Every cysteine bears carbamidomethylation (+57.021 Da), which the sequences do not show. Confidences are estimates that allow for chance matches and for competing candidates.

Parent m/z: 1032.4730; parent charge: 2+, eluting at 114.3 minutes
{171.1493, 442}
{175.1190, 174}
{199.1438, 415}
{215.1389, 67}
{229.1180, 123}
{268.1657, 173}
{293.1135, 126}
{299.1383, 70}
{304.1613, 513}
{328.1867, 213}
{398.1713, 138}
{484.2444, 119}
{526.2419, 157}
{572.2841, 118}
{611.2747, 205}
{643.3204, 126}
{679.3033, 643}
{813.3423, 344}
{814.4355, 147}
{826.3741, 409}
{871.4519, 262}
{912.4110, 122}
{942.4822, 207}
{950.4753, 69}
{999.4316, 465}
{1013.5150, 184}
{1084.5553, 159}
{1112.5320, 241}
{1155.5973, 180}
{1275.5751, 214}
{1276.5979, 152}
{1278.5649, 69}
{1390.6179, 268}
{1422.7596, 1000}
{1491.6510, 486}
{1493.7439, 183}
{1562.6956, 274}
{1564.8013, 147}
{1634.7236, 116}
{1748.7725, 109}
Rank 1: TTIDAATDYLSVSDESGYR
Confidence in the match: secure
PTMs: none
Molecular formula: C87H134N22O36
Theoretical neutral mass: 2062.9331 Da
Mass error: -0.8 ppm
Backbone bonds with an ion: 11 of 18
Peaks accounted for:
175.1190  y1
484.2444  b5-H2O
611.2747  y5
813.3423  y7
912.4110  y8
999.4316  y9
1112.5320  y10
1275.5751  y11
1390.6179  y12
1491.6510  y13
1562.6956  y14
1748.7725  y16
Probable second peptide in the scan: WGVSAAAPVAAAAAGPAAAVEEK [z=2] - b6 572.2841, b7 643.3204, y8 814.4355, y9 871.4519, y13 1155.5973, y16 1422.7596

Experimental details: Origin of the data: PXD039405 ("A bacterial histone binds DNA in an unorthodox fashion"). Conditions of this sample: organism: Bdellovibrio bacteriovorus; material: cells; extract: whole cell extract; method: Q Exactive, HCD, 120 min gradient. Digestion enzyme: trypsin. Fragmentation type: HCD.